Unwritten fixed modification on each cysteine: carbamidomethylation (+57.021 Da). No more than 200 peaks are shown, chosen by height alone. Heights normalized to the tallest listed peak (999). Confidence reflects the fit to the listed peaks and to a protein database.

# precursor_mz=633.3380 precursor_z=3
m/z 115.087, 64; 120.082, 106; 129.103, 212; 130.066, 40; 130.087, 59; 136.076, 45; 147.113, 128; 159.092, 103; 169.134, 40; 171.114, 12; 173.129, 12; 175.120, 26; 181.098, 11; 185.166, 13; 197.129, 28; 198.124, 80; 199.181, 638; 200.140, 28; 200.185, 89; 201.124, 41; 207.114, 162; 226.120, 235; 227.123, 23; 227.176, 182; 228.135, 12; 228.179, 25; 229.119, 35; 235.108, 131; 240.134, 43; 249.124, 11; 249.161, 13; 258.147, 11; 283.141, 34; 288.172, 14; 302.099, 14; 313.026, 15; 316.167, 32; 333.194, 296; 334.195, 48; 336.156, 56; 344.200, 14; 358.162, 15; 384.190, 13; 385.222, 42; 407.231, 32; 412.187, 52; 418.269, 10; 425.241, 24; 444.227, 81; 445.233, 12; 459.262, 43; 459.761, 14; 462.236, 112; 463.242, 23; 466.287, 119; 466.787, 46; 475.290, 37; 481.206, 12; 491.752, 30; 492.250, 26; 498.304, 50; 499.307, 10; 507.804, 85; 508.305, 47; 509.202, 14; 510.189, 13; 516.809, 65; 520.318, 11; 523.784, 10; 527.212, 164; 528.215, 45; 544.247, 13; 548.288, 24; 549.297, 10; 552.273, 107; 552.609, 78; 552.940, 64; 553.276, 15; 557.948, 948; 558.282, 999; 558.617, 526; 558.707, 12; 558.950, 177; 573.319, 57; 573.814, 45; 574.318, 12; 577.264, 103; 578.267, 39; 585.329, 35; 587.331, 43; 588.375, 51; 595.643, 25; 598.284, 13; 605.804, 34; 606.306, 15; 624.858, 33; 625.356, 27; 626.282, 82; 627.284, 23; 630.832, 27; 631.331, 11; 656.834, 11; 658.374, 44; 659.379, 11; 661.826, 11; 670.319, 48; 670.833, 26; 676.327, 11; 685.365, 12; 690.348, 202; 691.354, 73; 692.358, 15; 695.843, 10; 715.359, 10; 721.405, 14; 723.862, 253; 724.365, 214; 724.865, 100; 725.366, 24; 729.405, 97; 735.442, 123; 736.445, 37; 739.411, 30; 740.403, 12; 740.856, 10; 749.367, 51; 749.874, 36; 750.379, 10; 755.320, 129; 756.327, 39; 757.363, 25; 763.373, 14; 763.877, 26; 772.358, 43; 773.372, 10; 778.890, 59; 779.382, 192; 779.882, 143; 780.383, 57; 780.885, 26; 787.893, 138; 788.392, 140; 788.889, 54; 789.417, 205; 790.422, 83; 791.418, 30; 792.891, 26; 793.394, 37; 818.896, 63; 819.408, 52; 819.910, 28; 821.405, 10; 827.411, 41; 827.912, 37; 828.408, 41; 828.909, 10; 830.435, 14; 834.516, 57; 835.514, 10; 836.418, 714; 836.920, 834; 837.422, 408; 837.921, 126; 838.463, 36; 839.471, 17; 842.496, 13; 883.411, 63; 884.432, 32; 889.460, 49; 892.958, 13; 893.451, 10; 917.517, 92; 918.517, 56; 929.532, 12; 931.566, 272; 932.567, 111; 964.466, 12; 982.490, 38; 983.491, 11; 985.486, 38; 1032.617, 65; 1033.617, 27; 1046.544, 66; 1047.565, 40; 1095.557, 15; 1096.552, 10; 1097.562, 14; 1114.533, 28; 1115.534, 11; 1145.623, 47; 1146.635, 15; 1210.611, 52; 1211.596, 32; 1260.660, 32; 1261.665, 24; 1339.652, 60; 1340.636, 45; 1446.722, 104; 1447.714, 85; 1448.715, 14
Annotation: 129.103 -> y1-18; 130.087 -> y1-17; 147.113 -> y1; 159.092 -> immonium W; 199.181 -> a2; 200.185 -> a2 isotope; 227.176 -> b2; 228.179 -> b2 isotope; 283.141 -> int PQG; 302.099 -> int GED; 316.167 -> y2-17; 333.194 -> y2; 334.195 -> y2 isotope; 358.162 -> int LDE; 412.187 -> int PQGE; 444.227 -> y3-18; 445.233 -> y3-18 isotope; 459.262 -> y7^2+; 459.761 -> y7^2+ isotope; 462.236 -> y3; 463.242 -> y3 isotope; 523.784 -> y8^2+; 527.212 -> int PQGED; 528.215 -> int PQGED isotope; 557.948 -> y14^3+; 558.282 -> y14^3+ isotope; 558.617 -> y14^3+ 2nd isotope; 558.950 -> y14^3+ 3rd isotope; 573.319 -> y9^2+; 577.264 -> y4; 578.267 -> y4 isotope; 595.643 -> y15^3+; 626.282 -> int PQGEDV; 627.284 -> int PQGEDV isotope; 630.832 -> y10^2+; 631.331 -> y10^2+ isotope; 690.348 -> y5; 691.354 -> y5 isotope; 692.358 -> y5 2nd isotope; 723.862 -> y12^2+; 724.365 -> y12^2+ isotope; 724.865 -> y12^2+ 2nd isotope; 725.366 -> y12^2+ 3rd isotope; 778.890 -> y13-18^2+; 779.382 -> y13-17^2+; 779.882 -> y13-17^2+ isotope; 780.383 -> y13-17^2+ 2nd isotope; 780.885 -> y13-17^2+ 3rd isotope; 787.893 -> y13^2+; 788.392 -> y13^2+ isotope; 788.889 -> y13^2+ 2nd isotope; 789.417 -> y6; 790.422 -> y6 isotope; 827.411 -> y14-18^2+; 827.912 -> y14-18^2+ isotope; 828.408 -> y14-18^2+ 2nd isotope; 828.909 -> y14-18^2+ 3rd isotope; 836.418 -> y14^2+; 836.920 -> y14^2+ isotope; 837.422 -> y14^2+ 2nd isotope; 837.921 -> y14^2+ 3rd isotope; 892.958 -> y15^2+; 893.451 -> y15^2+ isotope; 917.517 -> y7; 918.517 -> y7 isotope; 964.466 -> b9-17; 1046.544 -> y8; 1145.623 -> y9; 1146.635 -> y9 isotope; 1260.660 -> y10; 1261.665 -> y10 isotope; 1446.722 -> y12; 1447.714 -> y12 isotope; 1448.715 -> y12 2nd isotope
First choice: LLPQGEDVEKVLDEWK - 0.99
Molecular formula: C86H136N20O28
Theoretical neutral mass: 1896.9833 Da
Error: +4.7 ppm
Source protein: m7GpppN-mRNA hydrolase (DCP2, Q8IU60)
Residues: 76-91
Residues the ladder does not order: G5-E6

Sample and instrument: The sample originates from Homo sapiens. The method of fragmentation was HCD.